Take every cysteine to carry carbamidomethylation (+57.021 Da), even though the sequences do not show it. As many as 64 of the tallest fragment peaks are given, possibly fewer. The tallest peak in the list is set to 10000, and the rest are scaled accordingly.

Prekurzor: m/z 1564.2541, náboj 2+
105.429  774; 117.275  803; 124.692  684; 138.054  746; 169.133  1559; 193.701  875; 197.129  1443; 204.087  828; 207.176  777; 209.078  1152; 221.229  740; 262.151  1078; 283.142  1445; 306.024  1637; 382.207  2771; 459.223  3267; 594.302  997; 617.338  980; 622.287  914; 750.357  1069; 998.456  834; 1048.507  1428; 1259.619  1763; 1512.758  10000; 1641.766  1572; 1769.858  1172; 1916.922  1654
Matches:
1. ANPVFDYQLYFQEPGVAEAELEQNLSR - 90%
Mods: none | Molecular formula: C141H207N35O46 | Monoisotopic mass: 3126.4934 Da | Share of listed intensity explained: 69% | Backbone bonds with an ion: 9 of 26 | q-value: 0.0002 | From protein: Bifunctional epoxide hydrolase 2 (EPHX2, P34913) | Residues: 377-403 | Protein's organism: Homo sapiens | Order not shown by the fragments: A1-P3, F5-L9, Q12-E13, P14-V16, A17-E22, Q23-L25, S26-R27
Peaks accounted for: 169.133: int PV-CO; 197.129: int PV; 262.151: y2+; 283.142: b3+; 382.207: b4+; 459.223: int PVFD; 617.338: y5+; 622.287: int PVFDY; 1048.507: b9+; 1259.619: y11+; 1512.758: y14+; 1769.858: y16+; 1916.922: y17+

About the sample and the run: Species: Homo sapiens. Sample details: run type: fraction series; material: kidney cortex biopsy, pooled; fraction: gel slice 12. The protease here was trypsin. Instrument | Q Exactive HF.